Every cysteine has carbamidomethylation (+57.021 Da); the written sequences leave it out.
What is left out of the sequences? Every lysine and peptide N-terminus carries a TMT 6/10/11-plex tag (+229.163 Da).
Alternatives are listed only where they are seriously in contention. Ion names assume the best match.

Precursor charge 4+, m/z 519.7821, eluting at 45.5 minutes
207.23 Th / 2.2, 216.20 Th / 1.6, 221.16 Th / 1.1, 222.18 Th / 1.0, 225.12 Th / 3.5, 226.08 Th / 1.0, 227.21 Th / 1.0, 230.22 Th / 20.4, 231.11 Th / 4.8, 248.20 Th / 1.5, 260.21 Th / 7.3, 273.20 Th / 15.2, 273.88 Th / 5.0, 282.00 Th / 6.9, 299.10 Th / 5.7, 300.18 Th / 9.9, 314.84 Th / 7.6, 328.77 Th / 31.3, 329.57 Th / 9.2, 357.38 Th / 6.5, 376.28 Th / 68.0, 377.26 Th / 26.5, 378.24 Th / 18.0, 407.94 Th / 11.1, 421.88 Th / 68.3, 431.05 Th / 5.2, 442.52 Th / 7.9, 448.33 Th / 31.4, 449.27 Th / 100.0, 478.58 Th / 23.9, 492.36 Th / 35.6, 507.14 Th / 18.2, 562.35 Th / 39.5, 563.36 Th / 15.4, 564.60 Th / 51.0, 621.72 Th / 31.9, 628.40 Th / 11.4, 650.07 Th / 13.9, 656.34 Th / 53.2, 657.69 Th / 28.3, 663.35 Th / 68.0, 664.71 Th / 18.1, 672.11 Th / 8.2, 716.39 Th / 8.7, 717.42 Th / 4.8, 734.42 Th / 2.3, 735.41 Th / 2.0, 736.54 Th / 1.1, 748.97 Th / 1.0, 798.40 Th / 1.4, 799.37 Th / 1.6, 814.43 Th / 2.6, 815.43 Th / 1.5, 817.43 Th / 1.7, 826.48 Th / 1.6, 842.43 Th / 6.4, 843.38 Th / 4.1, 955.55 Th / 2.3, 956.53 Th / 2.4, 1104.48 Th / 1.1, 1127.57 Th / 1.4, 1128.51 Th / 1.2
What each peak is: y1 +K = 376.28 | y2 +W = 562.35 | y3 +T = 663.35 | y4 +A = 734.42 | b2 +FA = 448.33 | b3²⁺ +A = 260.21 | b4 +H = 656.34 | b4²⁺ = 328.77 | b5 +W = 842.43 | b5²⁺ = 421.88 | b6 +L = 955.55 | b6²⁺ = 478.58 | b7²⁺ +G = 507.14 | b8 +D = 1127.57 | b8²⁺ = 564.60 | b9²⁺ +N = 621.72 | b10²⁺ +T = 672.11 | y4-H2O = 716.39 | a4 = 628.40 | a5 = 814.43 | y2 iso1 = 563.36 | b5 iso1 = 843.38 | b8 iso1 = 1128.51
Top candidate: FAAHWLGDNTATWK
Reliability: 99%
Other possibilities: none found
Modifications: only the fixed ones | Formula: C92[13C]8H144N22[15N]2O24 | Calculated mass: 2075.0994 Da | Backbone bonds with an ion: 12 of 13 | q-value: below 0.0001 | From protein: Sucrase-isomaltase, intestinal (Mgam, A0A571BF69) | Observed mass: 2075.099 Da | Residues the ladder does not order: F1-A2

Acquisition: The origin of the sample is Mus musculus. The enzyme used for digestion was trypsin. The data come from Orbitrap Eclipse. Fragments were measured at unit resolution, so match them within 0.5 m/z.